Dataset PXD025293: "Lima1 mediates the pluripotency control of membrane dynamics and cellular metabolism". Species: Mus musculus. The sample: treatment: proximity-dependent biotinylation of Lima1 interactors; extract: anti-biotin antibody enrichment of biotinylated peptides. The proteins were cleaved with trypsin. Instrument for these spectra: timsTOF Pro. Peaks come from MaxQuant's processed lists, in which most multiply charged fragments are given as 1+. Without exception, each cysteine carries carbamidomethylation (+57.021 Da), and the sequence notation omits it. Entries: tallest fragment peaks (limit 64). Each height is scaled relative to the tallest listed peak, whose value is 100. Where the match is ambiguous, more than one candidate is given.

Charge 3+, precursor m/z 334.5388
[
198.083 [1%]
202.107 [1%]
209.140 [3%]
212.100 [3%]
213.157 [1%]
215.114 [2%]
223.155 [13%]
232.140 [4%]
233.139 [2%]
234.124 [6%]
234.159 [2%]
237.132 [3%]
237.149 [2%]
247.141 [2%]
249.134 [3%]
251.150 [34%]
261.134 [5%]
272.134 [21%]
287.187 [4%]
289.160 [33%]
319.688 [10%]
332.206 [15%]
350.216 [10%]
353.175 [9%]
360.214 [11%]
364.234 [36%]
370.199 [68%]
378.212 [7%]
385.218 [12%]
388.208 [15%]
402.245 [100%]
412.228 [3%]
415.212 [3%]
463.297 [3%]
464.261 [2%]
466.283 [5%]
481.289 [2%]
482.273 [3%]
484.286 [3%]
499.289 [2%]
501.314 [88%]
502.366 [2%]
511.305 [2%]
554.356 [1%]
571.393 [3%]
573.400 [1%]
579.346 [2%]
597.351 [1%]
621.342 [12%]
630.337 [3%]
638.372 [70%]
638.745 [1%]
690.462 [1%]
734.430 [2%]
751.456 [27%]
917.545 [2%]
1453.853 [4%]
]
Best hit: IHLHVLGGR
Estimated confidence: strong
Could also be: LHIHVLGGR (very weak)
Leucine and isoleucine cannot be told apart here.
Formula: C45H76N16O10 | Matched intensity: 73% | Bond coverage: 6 of 8 | Neutral mass: 1000.595 Da
Annotated peaks (best match):
ion	m/z
int HV-28	209.140
int VL	213.157
y2-17	215.114
a2	223.155
y2	232.140
b2-18	233.139
int HV	237.132
b2	251.150
y3-17	272.134
y3	289.160
y6^2	319.688
int LHV	350.216
b3	364.234
y4-17	385.218
int HLH	388.208
y4	402.245
y5-17	484.286
y5	501.314
y6-17	621.342
y6	638.372
y7-17	734.430
y7	751.456